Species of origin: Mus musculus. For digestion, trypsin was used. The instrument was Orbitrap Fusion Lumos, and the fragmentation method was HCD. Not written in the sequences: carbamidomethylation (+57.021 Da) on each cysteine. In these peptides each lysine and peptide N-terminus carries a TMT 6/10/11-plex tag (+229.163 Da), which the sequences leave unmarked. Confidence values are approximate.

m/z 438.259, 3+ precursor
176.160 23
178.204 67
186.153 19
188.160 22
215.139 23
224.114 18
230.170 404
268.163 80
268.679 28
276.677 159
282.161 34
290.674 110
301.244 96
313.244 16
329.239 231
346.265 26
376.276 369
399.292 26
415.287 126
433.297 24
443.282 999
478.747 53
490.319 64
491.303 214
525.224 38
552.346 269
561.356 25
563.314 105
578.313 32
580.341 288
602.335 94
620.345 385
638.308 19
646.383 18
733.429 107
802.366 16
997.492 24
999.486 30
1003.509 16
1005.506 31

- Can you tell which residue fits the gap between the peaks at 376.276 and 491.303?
  The interval measures 115.027 and matches aspartate (D), residue mass 115.027.

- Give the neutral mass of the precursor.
  The m/z less the proton mass (1.00728), all multiplied by 3, is 1311.755 Da.

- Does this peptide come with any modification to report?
  Nope.

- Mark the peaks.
  376.28 = y1, 491.30 = y2, 620.35 = y3, 733.43 = y4, 329.24 = b1, 443.28 = b2, 580.34 = b3, 290.67 = b3++, 602.34 = y3-H2O, 563.31 = b3-NH3, 282.16 = b3-NH3++, 301.24 = a1, 415.29 = a2, 552.35 = a3, 230.17 = intact tag

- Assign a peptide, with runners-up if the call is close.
  VNHLEDK
Est. probability: 0.99

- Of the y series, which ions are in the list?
  y1, y2, y3 and y4.

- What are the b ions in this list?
  b1, b2 and b3.

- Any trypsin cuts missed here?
  No missed cleavages.